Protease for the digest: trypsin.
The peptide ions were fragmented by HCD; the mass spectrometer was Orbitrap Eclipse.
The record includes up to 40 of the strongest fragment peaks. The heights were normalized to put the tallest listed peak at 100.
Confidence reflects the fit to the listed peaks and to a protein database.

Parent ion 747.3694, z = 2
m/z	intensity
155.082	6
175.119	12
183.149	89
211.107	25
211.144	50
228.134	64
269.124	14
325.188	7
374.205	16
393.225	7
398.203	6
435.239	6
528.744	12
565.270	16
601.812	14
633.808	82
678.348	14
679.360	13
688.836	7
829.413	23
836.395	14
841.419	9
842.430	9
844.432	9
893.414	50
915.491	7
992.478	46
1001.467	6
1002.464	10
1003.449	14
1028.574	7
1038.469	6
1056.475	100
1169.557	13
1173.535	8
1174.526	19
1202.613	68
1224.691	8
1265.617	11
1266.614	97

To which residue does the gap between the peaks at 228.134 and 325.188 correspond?
Observed 97.054, residue mass 97.053, matched to proline (P).

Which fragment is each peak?
175.119: y1 +R, 435.239: y3 +IM[+15.9949], 836.395: y7, 893.414: y8 +G, 1056.475: y9 +Y, 528.744: y9++, 1169.557: y10 +I, 1266.614: y11 +P, 633.808: y11++, 228.134: b2 +VQ, 325.188: b3 +P, 829.413: y8-CH4SO, 992.478: y9-CH4SO, 1038.469: y9-H2O, 1202.613: y11-CH4SO, 601.812: y11-CH4SO++, 688.836: y12-H2O++, 211.107: b2-NH3, 183.149: int PI-CO, 211.144: int PI, 374.205: int PIY

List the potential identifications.
VQPIYGGTNEIM[+15.9949]R - 99%

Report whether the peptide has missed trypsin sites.
Zero missed sites.

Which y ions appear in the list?
y1, y3, y7, y8, y9, y10 and y11.

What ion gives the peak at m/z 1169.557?
m/z 1169.557: y10, the last 10 residues (IYGGTNEIMR), charge 1+.

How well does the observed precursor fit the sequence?
The computed m/z is 747.3745; the error is therefore -6.8 ppm.